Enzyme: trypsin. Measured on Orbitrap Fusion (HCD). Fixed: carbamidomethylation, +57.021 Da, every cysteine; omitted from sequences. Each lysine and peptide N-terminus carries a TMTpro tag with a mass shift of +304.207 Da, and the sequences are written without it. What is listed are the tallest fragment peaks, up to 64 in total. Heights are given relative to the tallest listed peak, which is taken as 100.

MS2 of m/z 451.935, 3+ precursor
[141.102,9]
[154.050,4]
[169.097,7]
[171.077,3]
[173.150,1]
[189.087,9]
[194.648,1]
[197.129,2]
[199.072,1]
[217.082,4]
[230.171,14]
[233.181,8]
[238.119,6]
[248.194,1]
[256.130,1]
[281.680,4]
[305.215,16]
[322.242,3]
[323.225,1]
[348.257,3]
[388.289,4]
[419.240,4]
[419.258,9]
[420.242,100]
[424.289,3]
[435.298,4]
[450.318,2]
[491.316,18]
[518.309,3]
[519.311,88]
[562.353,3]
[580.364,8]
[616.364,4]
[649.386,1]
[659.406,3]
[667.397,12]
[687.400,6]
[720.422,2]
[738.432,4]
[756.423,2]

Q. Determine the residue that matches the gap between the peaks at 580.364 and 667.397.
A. The two peaks differ by 87.033; this matches serine (S), residue mass 87.032.

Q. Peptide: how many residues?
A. It has 7 residues.

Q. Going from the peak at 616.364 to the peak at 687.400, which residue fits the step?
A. With a residue mass of 71.037, alanine (A) matches the gap of 71.036.

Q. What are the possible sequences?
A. DVPASEK - 98%

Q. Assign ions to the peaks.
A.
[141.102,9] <int(PA-CO)>
[154.050,4] <unassigned>
[169.097,7] <int(PA)>
[171.077,3] <unassigned>
[173.150,1] <unassigned>
[189.087,9] <int(SE-CO)>
[194.648,1] <unassigned>
[197.129,2] <int(VP)>
[199.072,1] <int(SE-H2O)>
[217.082,4] <int(SE)>
[230.171,14] <unassigned>
[233.181,8] <unassigned>
[238.119,6] <int(PAS-H2O)>
[248.194,1] <unassigned>
[256.130,1] <int(PAS)>
[281.680,4] <y2-H2O^2+>
[305.215,16] <whole tag>
[322.242,3] <unassigned>
[323.225,1] <unassigned>
[348.257,3] <unassigned>
[388.289,4] <unassigned>
[419.240,4] <unassigned>
[419.258,9] <unassigned>
[420.242,100] <b1>
[424.289,3] <unassigned>
[435.298,4] <unassigned>
[450.318,2] <unassigned>
[491.316,18] <a2>
[518.309,3] <unassigned>
[519.311,88] <b2>
[562.353,3] <y2-H2O>
[580.364,8] <y2>
[616.364,4] <b3>
[649.386,1] <y3-H2O>
[659.406,3] <a4>
[667.397,12] <y3>
[687.400,6] <b4>
[720.422,2] <y4-H2O>
[738.432,4] <y4>
[756.423,2] <b5-H2O>

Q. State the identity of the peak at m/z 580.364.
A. m/z 580.364 is due to y2, that is, the last 2 residues (EK), charge 1+.